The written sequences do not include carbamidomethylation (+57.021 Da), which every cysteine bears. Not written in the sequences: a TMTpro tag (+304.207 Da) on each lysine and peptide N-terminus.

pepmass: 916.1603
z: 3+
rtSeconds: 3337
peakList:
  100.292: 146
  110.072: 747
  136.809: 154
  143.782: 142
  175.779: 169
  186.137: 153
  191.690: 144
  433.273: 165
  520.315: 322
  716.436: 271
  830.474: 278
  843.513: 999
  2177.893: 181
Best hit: QSPVNIETSHMIFDPFLTPLR, 0.90
Modified residues: only the fixed ones
Formula: C119[13C]7H197N29[15N]2O35S
Monoisotopic mass: 2745.4485 Da
Share of listed intensity explained: 72%
Cleavages seen: 5 of 20
Order not shown by the fragments: P3-V4, I6-D14, P15-R21
Peak annotations: immonium H (110.07), b1 (433.27), b2 (520.32), b4 (716.44), b5 (830.47), y7 (843.51)

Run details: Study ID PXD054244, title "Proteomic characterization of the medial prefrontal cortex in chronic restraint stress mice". Sample: Mus musculus. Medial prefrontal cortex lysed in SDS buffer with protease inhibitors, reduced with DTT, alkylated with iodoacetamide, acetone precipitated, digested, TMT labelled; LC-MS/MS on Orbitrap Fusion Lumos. Recorded for this sample: material: medial prefrontal cortex. Digestion protease: trypsin. Acquisition instrument: Orbitrap Fusion Lumos.